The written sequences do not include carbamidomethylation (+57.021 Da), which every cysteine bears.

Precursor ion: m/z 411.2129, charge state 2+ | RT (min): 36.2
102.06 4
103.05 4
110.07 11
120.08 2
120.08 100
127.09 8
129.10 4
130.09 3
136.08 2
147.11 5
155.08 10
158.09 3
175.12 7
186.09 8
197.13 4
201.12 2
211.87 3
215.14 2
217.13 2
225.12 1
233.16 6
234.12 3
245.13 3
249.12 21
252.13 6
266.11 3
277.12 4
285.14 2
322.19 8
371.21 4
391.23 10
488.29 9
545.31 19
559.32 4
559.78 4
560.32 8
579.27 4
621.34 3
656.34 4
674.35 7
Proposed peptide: FEGPPFK, 0.99
Modified residues: none
Chemical formula: C41H56N8O10
Monoisotopic mass: 820.4119 Da
Precursor mass error: -0.8 ppm
Explained intensity: 69%
From protein: WD repeat-containing protein 1 (WDR1, O75083)
Protein's organism: Homo sapiens
Neutral mass: 820.411 Da
Residues the ladder does not order: P5-F6
Ions assigned: imm E (102.06), imm F (120.08), int(GP-CO) (127.09), y1-H2O (129.10), y1-NH3 (130.09), y1 (147.11), int(GP) (155.08), int(PF-CO) (217.13), int(PF) (245.13), a2 (249.12), int(GPP) (252.13), b2 (277.12), y3 (391.23), y4 (488.29), y5 (545.31), y6-H2O (656.34), y6 (674.35)

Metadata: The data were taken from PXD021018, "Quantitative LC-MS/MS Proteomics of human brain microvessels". Source species: Homo sapiens. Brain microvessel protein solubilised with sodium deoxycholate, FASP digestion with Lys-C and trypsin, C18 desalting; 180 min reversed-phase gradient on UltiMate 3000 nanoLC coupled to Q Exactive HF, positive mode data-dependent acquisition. The sample: material: brain microvessels; extract: tryptic peptides (FASP). Cleavage enzyme: trypsin. Instrument: Q Exactive HF (fragmentation by HCD).